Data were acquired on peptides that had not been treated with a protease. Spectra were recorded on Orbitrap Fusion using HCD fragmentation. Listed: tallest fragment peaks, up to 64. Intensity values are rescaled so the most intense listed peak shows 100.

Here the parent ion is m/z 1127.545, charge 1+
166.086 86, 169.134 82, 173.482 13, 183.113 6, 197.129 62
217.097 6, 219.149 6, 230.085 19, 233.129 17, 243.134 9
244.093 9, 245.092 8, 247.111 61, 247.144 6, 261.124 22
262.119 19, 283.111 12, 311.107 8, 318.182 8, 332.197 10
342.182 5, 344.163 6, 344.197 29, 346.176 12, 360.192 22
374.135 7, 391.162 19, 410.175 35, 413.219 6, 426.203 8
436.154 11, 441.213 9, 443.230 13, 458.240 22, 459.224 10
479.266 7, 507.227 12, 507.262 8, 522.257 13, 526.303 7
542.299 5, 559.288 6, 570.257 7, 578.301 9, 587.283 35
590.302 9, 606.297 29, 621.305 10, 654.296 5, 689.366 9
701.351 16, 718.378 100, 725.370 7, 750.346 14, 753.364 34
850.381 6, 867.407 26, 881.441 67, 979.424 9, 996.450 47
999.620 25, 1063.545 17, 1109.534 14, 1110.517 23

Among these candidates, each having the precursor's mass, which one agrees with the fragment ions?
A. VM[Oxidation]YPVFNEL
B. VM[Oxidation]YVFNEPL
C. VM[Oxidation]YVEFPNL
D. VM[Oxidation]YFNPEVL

Selected: A, VM[Oxidation]YPVFNEL.

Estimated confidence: almost certain
Assignments: 522.257 = y4, 718.378 = y6, 881.441 = y7, 247.111 = b2, 410.175 = b3, 507.227 = b4, 606.297 = b5, 753.364 = b6, 867.407 = b7, 996.450 = b8, 243.134 = y2-H2O, 701.351 = y6-NH3, 183.113 = b2-CH4SO, 346.176 = b3-CH4SO, 443.230 = b4-CH4SO, 542.299 = b5-CH4SO, 689.366 = b6-CH4SO, 850.381 = b7-NH3, 979.424 = b8-NH3, 578.301 = a5, 725.370 = a6, 1063.545 = p-CH4SO, 1109.534 = p-H2O, 1110.517 = p-NH3, 344.197 = int PVF, 360.192 = int YPV, 391.162 = int FNE, 458.240 = int PVFN, 507.262 = int YPVF, 587.283 = int PVFNE